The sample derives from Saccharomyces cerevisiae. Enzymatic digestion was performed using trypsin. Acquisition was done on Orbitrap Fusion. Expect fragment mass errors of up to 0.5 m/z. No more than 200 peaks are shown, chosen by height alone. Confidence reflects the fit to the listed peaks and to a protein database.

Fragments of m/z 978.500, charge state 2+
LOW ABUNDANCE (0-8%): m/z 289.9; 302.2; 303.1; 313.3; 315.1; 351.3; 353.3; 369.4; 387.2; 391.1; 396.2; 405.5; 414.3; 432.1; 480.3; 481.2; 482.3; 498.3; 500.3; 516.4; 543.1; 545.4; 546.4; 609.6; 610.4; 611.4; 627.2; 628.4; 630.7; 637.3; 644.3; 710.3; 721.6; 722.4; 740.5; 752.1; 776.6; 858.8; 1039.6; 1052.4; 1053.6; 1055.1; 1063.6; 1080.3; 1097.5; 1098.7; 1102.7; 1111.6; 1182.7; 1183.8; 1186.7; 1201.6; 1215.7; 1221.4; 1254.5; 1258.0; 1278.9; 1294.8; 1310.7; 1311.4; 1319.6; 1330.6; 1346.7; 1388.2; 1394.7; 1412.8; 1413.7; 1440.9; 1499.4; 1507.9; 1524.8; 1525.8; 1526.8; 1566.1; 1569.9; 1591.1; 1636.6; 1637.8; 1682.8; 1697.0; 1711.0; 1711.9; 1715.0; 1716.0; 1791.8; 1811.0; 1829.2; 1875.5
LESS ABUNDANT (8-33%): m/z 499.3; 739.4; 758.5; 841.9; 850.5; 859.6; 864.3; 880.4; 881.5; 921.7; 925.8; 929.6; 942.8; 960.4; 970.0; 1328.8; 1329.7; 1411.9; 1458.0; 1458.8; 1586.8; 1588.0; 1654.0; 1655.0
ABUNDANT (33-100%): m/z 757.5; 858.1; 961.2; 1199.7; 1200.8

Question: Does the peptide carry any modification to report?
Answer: No, nothing to report.

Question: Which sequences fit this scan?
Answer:
- IQKEEEPENNTVIEGVK (prob. 0.99)

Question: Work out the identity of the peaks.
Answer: 1199.7: y11 | 1200.8: y11 isotope | 757.5: b6 | 858.1: y15 2+ | 739.4: b6-H2O | 1328.8: y12 | 499.3: b4 | 1329.7: y12 isotope | 758.5: b6 isotope | 1411.9: b12 | 1586.8: y14 | 1458.0: y13 | 1458.8: y13 isotope | 859.6: y8 | 1654.0: b14 | 1655.0: b14 isotope | 628.4: b5 | 644.3: y6 | 303.1: y3 | 545.4: y5 | 610.4: b5-H2O | 1507.9: b13-NH3 | 1569.9: y14-NH3 | 1310.7: y12-H2O | 500.3: b4 isotope | 414.3: y4-H2O | 353.3: b3-NH3 | 1715.0: y15 | 1716.0: y15 isotope | 1524.8: b13 | 1102.7: y10 | 482.3: b4-NH3 | 1412.8: b12 isotope | 1394.7: b12-NH3 | 1097.5: b9 | 1294.8: b11-H2O | 1711.0: b15 | 1440.9: y13-NH3 | 1711.9: b15 isotope

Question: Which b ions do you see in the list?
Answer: b4, b5, b6, b9, b12, b13, b14 and b15.

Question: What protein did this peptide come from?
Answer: SWI/SNF complex subunit SWI3 (SWI3, P32591), residues 166 to 182.